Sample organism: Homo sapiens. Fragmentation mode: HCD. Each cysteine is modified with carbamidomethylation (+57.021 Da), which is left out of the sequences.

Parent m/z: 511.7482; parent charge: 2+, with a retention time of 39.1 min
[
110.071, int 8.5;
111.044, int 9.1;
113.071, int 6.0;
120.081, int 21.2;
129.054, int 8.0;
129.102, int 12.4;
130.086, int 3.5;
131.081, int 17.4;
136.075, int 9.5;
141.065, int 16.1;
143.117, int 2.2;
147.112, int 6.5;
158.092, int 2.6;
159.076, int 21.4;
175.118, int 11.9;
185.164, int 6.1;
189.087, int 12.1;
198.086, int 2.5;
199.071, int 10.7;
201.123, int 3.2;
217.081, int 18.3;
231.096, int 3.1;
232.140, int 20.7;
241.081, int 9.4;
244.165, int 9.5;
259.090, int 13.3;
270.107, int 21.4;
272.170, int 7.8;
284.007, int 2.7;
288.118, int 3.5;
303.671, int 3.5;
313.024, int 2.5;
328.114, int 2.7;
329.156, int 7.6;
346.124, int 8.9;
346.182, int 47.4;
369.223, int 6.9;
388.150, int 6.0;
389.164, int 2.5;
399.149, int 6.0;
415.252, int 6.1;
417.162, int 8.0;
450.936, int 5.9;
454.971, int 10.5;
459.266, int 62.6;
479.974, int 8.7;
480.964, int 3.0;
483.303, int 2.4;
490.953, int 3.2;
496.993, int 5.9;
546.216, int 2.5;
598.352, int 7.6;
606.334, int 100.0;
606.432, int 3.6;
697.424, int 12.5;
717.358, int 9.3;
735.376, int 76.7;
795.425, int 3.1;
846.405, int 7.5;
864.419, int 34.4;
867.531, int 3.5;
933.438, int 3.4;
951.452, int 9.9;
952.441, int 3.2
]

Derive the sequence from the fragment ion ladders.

Precursor: m/z 511.7482; charge: 2+; neutral mass: 1021.482 Da.

y ions read from the C-terminal end; the starting point is water plus a proton (19.018):
y1 175.118: +156.100 = R
y2 232.140: +57.022 = G
y3 346.182: +114.042 = N
y4 459.266: +113.084 = L/I
y5 606.334: +147.068 = F
y6 735.376: +129.042 = E
y7 864.419: +129.043 = E
y8 951.452: +87.033 = S
From the final y ion to the full peptide (MH+): 71.04 = A

b series read N-terminus first; origin at a proton (1.007):
b2 159.076: +158.069 = possibly A + S, or G + T (order not shown)
b3 288.118: +129.042 = E
b4 417.162: +129.044 = E

Peptide match ASEEFLNGR; calc. mass 1021.483 Da. The masses do not tell L from I, so that choice is not read from the ladders.

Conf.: 99%
Interpreted peaks: 175.118: y1, 232.140: y2, 346.182: y3, 459.266: y4, 606.334: y5, 303.671: y5++, 735.376: y6, 864.419: y7, 951.452: y8, 159.076: b2, 288.118: b3, 417.162: b4, 158.092: y1-NH3, 329.156: y3-NH3, 846.405: y7-H2O, 933.438: y8-H2O, 141.065: b2-H2O, 270.107: b3-H2O, 399.149: b4-H2O, 546.216: b5-H2O, 131.081: a2, 389.164: a4, 189.087: SE-CO internal, 199.071: SE-H2O internal, 217.081: SE internal, 231.096: EE-CO internal, 241.081: EE-H2O internal, 259.090: EE internal, 328.114: SEE-H2O internal, 346.124: SEE internal, 120.081: imm F